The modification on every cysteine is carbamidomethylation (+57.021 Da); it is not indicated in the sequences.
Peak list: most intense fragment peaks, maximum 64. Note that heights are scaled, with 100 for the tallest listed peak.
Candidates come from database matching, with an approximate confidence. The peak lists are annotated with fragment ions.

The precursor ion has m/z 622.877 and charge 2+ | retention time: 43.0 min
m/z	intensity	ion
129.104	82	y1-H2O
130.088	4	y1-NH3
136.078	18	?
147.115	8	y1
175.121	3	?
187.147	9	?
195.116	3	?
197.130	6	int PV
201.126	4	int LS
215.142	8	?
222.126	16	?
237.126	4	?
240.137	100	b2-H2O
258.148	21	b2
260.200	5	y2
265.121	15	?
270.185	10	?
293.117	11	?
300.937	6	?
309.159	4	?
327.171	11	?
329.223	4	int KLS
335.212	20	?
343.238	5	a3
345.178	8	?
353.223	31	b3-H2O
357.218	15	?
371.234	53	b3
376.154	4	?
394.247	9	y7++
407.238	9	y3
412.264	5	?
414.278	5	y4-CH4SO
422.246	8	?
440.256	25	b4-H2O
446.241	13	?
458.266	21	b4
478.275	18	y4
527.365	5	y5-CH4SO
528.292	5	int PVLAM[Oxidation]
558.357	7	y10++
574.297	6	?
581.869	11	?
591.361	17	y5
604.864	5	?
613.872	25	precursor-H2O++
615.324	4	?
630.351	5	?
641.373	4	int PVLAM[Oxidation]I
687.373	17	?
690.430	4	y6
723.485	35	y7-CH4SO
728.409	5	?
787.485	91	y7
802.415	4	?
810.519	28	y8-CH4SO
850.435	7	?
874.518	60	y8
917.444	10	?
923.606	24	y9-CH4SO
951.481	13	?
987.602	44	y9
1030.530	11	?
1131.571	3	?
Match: EKLSPVLAM[Oxidation]IK
Chance of being right: 99%
Modifications: oxidation on M9; Molecular formula: C56H101N13O16S; Calculated mass: 1243.7210 Da; Explained intensity: 72%; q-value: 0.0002; Protein: Aldehyde-alcohol dehydrogenase (adhE, A0AAW9JXB7); Protein positions: 350-360; Protein's organism: Carnobacterium maltaromaticum; Precursor neutral mass: 1243.739 Da; Residues whose order the peaks leave open: none
Probable second peptide in the scan: ITLDDIQPSSR/2 at m/z 622.83, with 175.121: y1, 215.142: b2, 446.241: y4, 802.415: y7, 917.444: y8, 1030.530: y9, 1131.571: y10

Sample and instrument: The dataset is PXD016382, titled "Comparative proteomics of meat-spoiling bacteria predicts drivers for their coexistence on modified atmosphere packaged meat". Conditions of this sample: material: bacterial cells; medium: meat simulation medium; time: exponential growth phase. Proteins were proteolysed with trypsin. The instrument in this experiment was Q Exactive HF-X; ions were fragmented by HCD.